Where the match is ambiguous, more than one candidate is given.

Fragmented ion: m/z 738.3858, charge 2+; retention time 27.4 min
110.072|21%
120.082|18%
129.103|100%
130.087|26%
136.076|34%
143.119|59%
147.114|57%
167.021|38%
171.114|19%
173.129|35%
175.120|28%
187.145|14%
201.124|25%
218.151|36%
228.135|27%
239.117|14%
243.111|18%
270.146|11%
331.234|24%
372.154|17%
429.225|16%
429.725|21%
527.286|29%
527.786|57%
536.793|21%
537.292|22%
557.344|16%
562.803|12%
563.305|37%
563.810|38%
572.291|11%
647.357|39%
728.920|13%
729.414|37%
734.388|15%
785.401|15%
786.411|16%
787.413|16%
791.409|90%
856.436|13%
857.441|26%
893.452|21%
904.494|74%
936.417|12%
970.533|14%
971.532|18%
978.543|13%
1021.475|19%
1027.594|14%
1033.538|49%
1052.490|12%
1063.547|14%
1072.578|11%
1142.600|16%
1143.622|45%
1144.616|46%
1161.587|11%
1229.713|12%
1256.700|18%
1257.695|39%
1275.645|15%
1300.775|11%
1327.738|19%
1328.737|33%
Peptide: SINQELGSPEFVR
How sure: firm
Competing matches: none in contention
Mods: none
Share of listed intensity explained: 24%
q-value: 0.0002
Measured neutral mass: 1474.757 Da
Peak assignments: 120.082 [Imm-F]; 173.129 [a_2]; 175.120 [y_1]; 201.124 [b_2]; 372.154 [int. NQE]; 647.357 [y_5]; 734.388 [y_6]; 791.409 [y_7]; 904.494 [y_8]; 1033.538 [y_9]; 1161.587 [y_10]; 1275.645 [y_11]

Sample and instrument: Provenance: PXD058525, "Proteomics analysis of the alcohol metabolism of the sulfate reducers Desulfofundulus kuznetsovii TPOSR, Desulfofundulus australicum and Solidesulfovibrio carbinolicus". Proteins were proteolysed with trypsin. Tandem mass spectra were obtained on Orbitrap Exploris 480 by means of HCD fragmentation.